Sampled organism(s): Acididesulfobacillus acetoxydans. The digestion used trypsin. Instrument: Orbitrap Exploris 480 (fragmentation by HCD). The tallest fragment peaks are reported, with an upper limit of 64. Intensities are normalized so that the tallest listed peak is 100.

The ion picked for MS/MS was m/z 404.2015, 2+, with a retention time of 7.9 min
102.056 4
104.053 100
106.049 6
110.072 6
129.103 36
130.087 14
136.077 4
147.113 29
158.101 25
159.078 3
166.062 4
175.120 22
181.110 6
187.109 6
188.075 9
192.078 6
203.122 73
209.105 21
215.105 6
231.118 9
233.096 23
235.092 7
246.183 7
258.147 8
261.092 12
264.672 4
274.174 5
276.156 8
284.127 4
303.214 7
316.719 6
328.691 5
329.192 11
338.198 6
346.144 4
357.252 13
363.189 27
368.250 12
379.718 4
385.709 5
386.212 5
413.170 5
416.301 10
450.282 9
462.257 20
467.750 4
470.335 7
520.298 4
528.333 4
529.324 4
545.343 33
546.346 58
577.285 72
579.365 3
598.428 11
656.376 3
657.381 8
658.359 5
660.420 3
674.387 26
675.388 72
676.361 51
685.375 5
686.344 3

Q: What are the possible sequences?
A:
1. MVDVSEK | very strong

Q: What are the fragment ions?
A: Imm-E = 102.056, Imm-M = 104.053, y_1-H2O+ = 129.103, y_1-NH3+ = 130.087, y_1+ = 147.113, int. VS = 187.109, a_2+ = 203.122, int. VD = 215.105, b_2+ = 231.118, y_2-H2O+ = 258.147, y_2+ = 276.156, b_3+ = 346.144, y_3+ = 363.189, y_4+ = 462.257, y_5+ = 577.285, y_6+ = 676.361